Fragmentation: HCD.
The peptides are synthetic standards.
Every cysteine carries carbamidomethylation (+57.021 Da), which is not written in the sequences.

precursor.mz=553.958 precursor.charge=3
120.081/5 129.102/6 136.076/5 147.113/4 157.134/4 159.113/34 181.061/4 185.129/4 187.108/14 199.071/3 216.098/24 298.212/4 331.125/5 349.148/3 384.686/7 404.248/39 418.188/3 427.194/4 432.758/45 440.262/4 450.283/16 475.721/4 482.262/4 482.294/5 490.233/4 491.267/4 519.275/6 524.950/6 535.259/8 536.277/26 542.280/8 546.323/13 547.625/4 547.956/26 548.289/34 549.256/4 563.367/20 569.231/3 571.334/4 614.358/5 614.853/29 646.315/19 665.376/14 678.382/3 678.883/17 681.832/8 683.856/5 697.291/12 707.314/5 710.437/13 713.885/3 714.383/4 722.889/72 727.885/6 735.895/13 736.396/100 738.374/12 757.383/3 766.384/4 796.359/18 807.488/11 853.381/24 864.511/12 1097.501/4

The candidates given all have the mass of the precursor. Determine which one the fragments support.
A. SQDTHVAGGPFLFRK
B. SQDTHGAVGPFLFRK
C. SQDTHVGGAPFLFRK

B = SQDTHGAVGPFLFRK. The counts of b and y ions that match are 22 for A, 25 for B and 19 for C.

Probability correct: 0.99
Assignments:
| m/z | ion |
|---|---|
| 722.889 | y13++ |
| 432.758 | y7++ |
| 404.248 | y6++ |
| 548.289 | precursor-NH3+++ |
| 614.853 | y11++ |
| 547.956 | precursor-H2O+++ |
| 853.381 | b9+ |
| 216.098 | b2+ |
| 563.367 | y4+ |
| 796.359 | b8+ |
| 450.283 | y3+ |
| 665.376 | y12++ |
| 710.437 | y5+ |
| 546.323 | y10++ |
| 697.291 | b7+ |
| 864.511 | y7+ |
| 807.488 | y6+ |
| 524.950 | y14+++ |
| 129.102 | y1-H2O+ |
| 331.125 | b3+ |
| 482.294 | y8++ |
| 120.081 | imm(F) |
| 475.721 | b10++ |
| 427.194 | b9++ |
| 714.383 | y13-H2O++ 13C |
| 147.113 | y1+ |
| 549.256 | b11++ |
| 482.262 | y13+++ |
| 1097.501 | b11+ |
| 569.231 | b5+ |
| 199.071 | b2-NH3+ |
| 713.885 | y13-H2O++ |
| 418.188 | b9-H2O++ |
| 349.148 | b7++ |
| 757.383 | b14++ |